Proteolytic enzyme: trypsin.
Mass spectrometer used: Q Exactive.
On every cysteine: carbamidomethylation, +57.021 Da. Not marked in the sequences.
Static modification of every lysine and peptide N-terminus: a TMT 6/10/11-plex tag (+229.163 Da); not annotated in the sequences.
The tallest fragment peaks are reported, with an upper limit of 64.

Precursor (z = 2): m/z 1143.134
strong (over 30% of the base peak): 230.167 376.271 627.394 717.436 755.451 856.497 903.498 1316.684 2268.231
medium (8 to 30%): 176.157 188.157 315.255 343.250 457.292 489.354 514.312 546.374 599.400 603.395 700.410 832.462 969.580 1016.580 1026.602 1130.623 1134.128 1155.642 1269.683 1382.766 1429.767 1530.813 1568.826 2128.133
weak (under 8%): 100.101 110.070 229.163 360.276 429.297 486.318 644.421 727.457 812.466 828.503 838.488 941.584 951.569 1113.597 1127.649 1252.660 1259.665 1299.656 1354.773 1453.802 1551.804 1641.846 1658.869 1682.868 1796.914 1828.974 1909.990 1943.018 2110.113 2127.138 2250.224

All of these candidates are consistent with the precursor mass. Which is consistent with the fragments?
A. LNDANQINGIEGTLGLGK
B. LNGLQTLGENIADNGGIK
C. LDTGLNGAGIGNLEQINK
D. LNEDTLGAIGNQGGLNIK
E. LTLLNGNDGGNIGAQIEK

Candidate B, LNGLQTLGENIADNGGIK. The b and y ion matches total 9 for A, 32 for B, 6 for C, 10 for D and 4 for E.

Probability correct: 0.90
Annotation: {"intact tag": 230.167, "a1": 315.255, "b1": 343.250, "y1": 376.271, "a2": 429.297, "b2": 457.292, "a3": 486.318, "y2": 489.354, "b3": 514.312, "y3": 546.374, "a4": 599.400, "y4": 603.395, "b4": 627.394, "y5-NH3": 700.410, "y5": 717.436, "a5": 727.457, "b5": 755.451, "a6": 828.503, "y6": 832.462, "b6-H2O": 838.488, "b6": 856.497, "y7": 903.498, "a7": 941.584, "b7-H2O": 951.569, "b7": 969.580, "y8": 1016.580, "b8": 1026.602, "y9-NH3": 1113.597, "a9": 1127.649, "y9": 1130.623, "precursor-H2O++": 1134.128, "b9": 1155.642, "b10-NH3": 1252.660, "y10": 1259.665, "b10": 1269.683, "y11-NH3": 1299.656, "y11": 1316.684, "a11": 1354.773, "b11": 1382.766, "y12": 1429.767, "b12": 1453.802, "y13": 1530.813, "b13-NH3": 1551.804, "b13": 1568.826, "y14-NH3": 1641.846, "y14": 1658.869, "b14": 1682.868, "b16": 1796.914, "y16": 1828.974, "b17": 1909.990, "y17": 1943.018}